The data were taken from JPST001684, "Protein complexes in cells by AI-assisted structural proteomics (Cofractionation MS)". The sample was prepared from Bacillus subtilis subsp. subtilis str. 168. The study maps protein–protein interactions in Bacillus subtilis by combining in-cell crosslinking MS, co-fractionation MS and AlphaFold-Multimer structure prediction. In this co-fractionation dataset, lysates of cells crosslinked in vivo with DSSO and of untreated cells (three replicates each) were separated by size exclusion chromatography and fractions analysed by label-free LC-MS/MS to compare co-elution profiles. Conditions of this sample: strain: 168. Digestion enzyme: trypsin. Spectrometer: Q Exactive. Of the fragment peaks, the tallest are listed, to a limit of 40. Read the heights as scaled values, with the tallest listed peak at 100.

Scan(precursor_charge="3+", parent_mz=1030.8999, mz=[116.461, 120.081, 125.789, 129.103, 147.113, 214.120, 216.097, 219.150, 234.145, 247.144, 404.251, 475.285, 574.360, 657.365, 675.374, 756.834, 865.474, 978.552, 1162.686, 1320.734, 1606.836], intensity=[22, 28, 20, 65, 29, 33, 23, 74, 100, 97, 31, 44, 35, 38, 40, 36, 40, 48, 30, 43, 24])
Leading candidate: FVVETVVNQVGVNVNTASAALLQYVAGLSK
Chance of being right: 0.90
Formula: C139H228N36O43
Theoretical neutral mass: 3089.6761 Da
Explained intensity: 89%
From protein: Uncharacterized protein YdcI (ydcI, O31489)
Residues: 480-509
Taxon: Bacillus subtilis
Precursor neutral mass: 3089.678 Da
Residues the ladder does not order: F1-V2, V3-V6, V7-A17, S18-A19, A20-L21, Q23-Y24, G27-L28
Fragment assignments:
immonium F	120.081
y1-H2O+	129.103
y1+	147.113
int(VN)	214.120
int(NT)	216.097
a2+	219.150
y2+	234.145
b2+	247.144
y4+	404.251
y5+	475.285
y6+	574.360
b6-H2O+	657.365
b6+	675.374
y8+	865.474
y9+	978.552
y11+	1162.686
y13+	1320.734